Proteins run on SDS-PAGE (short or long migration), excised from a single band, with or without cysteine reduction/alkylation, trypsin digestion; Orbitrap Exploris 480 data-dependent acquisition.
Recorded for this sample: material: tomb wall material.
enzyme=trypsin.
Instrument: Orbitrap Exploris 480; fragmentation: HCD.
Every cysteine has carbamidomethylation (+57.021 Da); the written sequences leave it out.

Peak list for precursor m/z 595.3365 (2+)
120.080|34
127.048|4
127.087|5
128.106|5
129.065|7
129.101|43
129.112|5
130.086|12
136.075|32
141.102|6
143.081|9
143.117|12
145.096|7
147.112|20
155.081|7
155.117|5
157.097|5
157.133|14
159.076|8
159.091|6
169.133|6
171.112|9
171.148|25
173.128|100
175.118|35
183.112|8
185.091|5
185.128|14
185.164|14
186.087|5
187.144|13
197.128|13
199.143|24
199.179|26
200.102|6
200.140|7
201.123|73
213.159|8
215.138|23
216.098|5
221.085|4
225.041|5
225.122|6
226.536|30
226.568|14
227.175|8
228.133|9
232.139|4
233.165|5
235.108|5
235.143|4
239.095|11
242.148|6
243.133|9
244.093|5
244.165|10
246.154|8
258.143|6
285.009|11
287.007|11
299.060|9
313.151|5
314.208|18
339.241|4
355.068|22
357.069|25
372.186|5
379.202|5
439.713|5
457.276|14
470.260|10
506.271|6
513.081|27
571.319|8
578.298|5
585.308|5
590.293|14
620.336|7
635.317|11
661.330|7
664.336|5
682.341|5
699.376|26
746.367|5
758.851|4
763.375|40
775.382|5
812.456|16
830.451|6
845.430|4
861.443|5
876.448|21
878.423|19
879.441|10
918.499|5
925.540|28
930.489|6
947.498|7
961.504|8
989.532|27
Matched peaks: 175.118: y1, 246.154: y2, 506.271: y4, 635.317: y5, 763.375: y6, 876.448: y7, 989.532: y8, 201.123: b2, 314.208: b3, 571.319: y5-CH4SO, 699.376: y6-CH4SO, 812.456: y7-CH4SO, 925.540: y8-CH4SO, 183.112: b2-H2O, 173.128: a2, 129.112: immonium R
Call: TVLIQEM[Oxidation]IAR (confident)
Elemental formula: C51H92N14O16S
Calculated mass: 1188.6536 Da
Error: +4.0 ppm
Matched intensity: 33%
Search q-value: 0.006
Neutral mass: 1188.658 Da
Residues the ladder does not order: T1-V2, M7-I8